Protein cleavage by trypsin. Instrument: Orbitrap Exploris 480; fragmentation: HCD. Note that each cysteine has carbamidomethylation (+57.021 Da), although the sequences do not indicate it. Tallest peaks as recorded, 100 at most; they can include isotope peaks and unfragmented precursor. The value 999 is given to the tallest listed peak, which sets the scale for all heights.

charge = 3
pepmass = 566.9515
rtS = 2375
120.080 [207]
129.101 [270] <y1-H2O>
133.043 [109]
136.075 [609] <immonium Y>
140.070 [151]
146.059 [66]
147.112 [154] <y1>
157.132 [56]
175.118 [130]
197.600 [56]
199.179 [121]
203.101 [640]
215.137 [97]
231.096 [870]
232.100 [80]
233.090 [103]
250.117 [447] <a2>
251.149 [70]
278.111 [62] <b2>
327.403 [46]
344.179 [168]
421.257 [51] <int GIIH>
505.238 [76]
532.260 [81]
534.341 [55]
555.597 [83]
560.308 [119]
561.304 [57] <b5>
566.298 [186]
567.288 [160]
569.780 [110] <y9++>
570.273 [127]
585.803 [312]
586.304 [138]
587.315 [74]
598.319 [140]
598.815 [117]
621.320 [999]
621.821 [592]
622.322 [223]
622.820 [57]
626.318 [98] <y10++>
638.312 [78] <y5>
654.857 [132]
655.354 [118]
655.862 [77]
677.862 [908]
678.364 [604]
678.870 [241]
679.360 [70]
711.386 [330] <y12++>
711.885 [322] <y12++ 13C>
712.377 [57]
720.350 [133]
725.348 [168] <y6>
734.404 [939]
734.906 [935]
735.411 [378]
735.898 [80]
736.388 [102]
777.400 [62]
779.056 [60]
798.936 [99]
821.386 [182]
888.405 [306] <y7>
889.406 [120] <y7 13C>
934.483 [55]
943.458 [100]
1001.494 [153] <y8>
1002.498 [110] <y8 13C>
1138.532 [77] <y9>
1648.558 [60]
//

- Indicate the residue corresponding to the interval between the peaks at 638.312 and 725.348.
  Here the gap is 87.036, a match for serine (S) with its residue mass of 87.032.

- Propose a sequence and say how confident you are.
  NYGIIHLYSAEQYK [90%]

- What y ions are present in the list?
  y1, y5, y6, y7, y8, y9, y10 and y12.

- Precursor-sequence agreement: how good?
  From the calculated m/z, 566.9544, an error of -5.1 ppm follows.

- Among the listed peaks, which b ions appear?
  b2 and b5.